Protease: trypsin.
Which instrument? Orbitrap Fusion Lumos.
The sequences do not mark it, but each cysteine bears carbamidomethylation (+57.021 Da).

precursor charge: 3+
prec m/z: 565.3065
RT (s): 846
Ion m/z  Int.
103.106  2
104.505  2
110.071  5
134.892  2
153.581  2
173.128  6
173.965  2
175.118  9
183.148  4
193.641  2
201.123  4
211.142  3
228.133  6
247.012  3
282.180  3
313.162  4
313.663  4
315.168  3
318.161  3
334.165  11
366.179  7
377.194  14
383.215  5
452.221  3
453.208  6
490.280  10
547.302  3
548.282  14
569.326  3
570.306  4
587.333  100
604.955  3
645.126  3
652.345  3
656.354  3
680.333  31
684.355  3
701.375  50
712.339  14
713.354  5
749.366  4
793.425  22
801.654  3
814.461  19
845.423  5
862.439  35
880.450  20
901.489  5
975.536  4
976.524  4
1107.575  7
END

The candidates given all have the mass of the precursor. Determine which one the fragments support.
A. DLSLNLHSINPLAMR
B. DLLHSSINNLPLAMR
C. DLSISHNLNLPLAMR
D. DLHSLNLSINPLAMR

D, peptide DLHSLNLSINPLAMR. b and y ions with a match: 12 for A, 8 for B, 8 for C and 14 for D.

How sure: 99%
Matched peaks:
| m/z | ion |
|---|---|
| 110.071 | imm(H) |
| 153.581 | y2 2+ |
| 175.118 | y1 |
| 183.148 | internal-PL-CO |
| 201.123 | a2 |
| 211.142 | internal-PL |
| 228.133 | internal-LN |
| 282.180 | internal-PLA |
| 315.168 | internal-SLN |
| 366.179 | b3 |
| 377.194 | y3 |
| 452.221 | internal-HSLN |
| 453.208 | b4 |
| 490.280 | y4 |
| 548.282 | b5-H2O |
| 570.306 | y5-NH3 |
| 587.333 | y5 |
| 656.354 | y12-NH3 2+ |
| 680.333 | b6 |
| 684.355 | y6-NH3 |
| 701.375 | y6 |
| 793.425 | b7 |
| 814.461 | y7 |
| 862.439 | b8-H2O |
| 880.450 | b8 |
| 901.489 | y8 |
| 1107.575 | b10 |